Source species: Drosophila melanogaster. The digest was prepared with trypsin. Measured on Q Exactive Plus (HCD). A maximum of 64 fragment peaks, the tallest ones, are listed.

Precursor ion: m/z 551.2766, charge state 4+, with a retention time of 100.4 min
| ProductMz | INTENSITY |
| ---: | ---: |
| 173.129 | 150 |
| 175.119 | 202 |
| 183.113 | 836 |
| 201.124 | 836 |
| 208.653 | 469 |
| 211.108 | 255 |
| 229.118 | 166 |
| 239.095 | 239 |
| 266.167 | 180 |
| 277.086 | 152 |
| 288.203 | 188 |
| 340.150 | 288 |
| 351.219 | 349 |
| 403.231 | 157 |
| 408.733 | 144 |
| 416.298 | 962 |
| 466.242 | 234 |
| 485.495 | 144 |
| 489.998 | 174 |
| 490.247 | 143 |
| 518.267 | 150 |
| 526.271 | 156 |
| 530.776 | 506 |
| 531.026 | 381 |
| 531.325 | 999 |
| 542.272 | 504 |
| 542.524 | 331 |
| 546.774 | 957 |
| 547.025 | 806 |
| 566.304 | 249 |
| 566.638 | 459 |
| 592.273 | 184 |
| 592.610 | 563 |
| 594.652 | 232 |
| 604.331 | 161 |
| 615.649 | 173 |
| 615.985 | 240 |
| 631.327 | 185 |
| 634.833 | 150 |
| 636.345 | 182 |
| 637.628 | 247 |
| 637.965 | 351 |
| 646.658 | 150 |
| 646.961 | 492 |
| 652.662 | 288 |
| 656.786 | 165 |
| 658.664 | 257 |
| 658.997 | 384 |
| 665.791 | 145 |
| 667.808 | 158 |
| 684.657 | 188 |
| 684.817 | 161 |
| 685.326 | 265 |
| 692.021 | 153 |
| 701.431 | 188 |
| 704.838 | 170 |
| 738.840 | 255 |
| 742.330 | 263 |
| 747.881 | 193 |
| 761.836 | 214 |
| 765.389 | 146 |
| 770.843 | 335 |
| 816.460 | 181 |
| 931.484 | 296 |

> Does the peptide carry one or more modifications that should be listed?
Yes, oxidation on M4.

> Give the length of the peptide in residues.
The peptide has 19 residues.

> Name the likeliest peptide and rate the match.
EVEM[+15.9949]GPFKHTVDDGLDIRK
ID confidence: high

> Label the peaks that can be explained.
[(416.298, "y3"), (208.653, "y3²⁺"), (531.325, "y4"), (266.167, "y4²⁺"), (701.431, "y6"), (351.219, "y6²⁺"), (816.460, "y7"), (408.733, "y7²⁺"), (931.484, "y8"), (466.242, "y8²⁺"), (566.304, "y10²⁺"), (634.833, "y11²⁺"), (566.638, "y15³⁺"), (615.649, "y16³⁺"), (658.664, "y17³⁺"), (229.118, "b2"), (211.108, "b2-H2O"), (340.150, "b3-H2O"), (684.817, "b12-H2O²⁺"), (742.330, "b13-H2O²⁺"), (770.843, "b14-H2O²⁺"), (201.124, "a2"), (546.774, "p-H2O⁴⁺"), (547.025, "p-NH3⁴⁺"), (277.086, "int(EM[+15.9949])"), (615.985, "y16³⁺ 13C"), (658.997, "y17³⁺ 13C")]

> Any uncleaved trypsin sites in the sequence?
The missed-cleavage count is 2, with no cut after K8 and R18.

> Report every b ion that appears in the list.
b2.

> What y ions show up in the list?
y3, y4, y6, y7, y8, y10, y11, y15, y16 and y17.